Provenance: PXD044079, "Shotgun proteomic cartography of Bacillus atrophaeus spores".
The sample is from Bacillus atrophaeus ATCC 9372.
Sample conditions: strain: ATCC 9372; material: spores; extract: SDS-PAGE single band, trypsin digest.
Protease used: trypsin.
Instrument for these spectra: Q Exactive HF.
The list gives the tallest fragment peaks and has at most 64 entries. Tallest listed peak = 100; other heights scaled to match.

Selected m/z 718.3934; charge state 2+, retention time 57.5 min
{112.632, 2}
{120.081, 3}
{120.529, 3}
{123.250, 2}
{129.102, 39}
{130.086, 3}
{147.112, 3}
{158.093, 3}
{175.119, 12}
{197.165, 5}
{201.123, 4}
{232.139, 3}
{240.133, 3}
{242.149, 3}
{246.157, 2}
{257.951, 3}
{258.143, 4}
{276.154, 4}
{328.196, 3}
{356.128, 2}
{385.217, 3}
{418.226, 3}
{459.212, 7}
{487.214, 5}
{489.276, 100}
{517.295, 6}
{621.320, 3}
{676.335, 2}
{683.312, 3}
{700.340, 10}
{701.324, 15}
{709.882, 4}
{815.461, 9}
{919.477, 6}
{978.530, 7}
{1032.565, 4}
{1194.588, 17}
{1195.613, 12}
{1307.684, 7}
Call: KLSEYGLQLQEK [99%]
Modifications: none | Elemental formula: C64H106N16O21 | Mass error: +0.3 ppm | Share of listed intensity explained: 36% | Protein match: Small ribosomal subunit protein uS4 (rpsD, A0ABM5LZZ5) | Neutral mass: 1434.772 Da | Order taken from the database: S3-E4, G6-Q8
What each peak is:
129.102,y1-H2O
130.086,y1-NH3
147.112,y1
258.143,y2-H2O
276.154,y2
517.295,y4
621.320,b5
709.882,precursor-NH3^2+
815.461,y7
919.477,b8
978.530,y8
1032.565,b9
1194.588,y10
1307.684,y11